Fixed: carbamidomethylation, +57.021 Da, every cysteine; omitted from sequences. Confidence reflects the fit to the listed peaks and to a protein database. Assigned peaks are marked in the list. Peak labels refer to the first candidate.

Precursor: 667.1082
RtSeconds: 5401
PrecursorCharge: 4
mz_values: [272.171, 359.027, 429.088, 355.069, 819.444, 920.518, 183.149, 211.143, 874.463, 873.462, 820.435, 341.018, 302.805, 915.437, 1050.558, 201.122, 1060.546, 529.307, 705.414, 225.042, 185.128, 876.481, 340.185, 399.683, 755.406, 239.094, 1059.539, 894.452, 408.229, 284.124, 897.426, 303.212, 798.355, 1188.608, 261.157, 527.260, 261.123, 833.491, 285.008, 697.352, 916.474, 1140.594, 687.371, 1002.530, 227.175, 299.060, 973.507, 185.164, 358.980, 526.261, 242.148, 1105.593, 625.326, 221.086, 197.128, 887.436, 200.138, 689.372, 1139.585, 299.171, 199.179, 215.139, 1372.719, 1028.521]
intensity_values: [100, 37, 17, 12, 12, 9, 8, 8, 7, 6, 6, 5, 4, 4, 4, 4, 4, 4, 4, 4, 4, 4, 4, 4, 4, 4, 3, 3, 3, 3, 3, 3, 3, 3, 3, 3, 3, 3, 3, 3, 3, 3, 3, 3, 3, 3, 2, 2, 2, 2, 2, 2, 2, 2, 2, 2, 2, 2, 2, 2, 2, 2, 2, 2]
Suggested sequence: unidentified
Measured neutral mass: 2664.404 Da

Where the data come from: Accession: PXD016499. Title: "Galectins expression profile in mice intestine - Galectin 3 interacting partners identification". The sample was obtained from Mus musculus. Digestion enzyme: trypsin. The method of fragmentation was HCD.